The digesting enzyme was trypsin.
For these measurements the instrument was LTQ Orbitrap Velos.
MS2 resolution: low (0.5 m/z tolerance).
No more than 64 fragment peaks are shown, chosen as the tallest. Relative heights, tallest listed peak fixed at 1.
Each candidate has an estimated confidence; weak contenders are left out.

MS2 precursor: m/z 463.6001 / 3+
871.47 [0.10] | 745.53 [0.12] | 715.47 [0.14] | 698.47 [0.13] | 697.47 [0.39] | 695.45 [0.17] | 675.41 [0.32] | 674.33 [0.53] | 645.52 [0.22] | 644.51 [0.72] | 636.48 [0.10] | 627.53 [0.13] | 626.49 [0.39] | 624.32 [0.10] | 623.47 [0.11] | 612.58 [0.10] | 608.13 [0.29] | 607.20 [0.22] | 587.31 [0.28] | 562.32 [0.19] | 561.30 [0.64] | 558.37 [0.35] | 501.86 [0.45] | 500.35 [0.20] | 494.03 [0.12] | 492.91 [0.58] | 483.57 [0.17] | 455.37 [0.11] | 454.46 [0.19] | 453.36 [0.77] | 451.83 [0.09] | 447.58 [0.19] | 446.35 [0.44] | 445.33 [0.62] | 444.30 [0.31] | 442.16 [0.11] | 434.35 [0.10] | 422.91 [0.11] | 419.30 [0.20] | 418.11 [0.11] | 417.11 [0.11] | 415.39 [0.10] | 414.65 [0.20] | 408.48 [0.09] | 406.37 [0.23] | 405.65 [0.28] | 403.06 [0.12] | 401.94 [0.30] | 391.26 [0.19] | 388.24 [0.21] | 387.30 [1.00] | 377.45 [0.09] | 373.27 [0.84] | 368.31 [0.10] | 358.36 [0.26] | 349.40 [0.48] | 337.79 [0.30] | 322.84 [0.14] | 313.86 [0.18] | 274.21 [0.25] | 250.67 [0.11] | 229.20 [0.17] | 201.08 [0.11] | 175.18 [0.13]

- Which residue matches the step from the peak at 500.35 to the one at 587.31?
  The spacing comes out at 86.96. That corresponds to serine (S), residue mass 87.03.

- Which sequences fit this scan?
  FGGEAVLAGSIIVR - 99%

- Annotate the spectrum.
  175.18 (y1), 250.67 (y4^2), 274.21 (y2), 322.84 (y6^2), 337.79 (b7^2), 358.36 (y7^2), 373.27 (b8^2), 387.30 (y3), 388.24 (y3 13C), 391.26 (b4), 401.94 (b9^2), 445.33 (b10^2), 492.91 (b11-18^2), 500.35 (y4), 501.86 (b11^2), 558.37 (b12^2), 561.30 (b6), 562.32 (b6 13C), 587.31 (y5), 608.13 (b13^2), 644.51 (y6), 645.52 (y6 13C), 674.33 (b7), 715.47 (y7), 871.47 (b10-18)

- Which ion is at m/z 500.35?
  The peak at m/z 500.35 is the ion y4, which here means the last 4 residues (IIVR), charge 1+.

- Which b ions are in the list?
  b4, b6, b7, b8, b9, b10, b11, b12 and b13.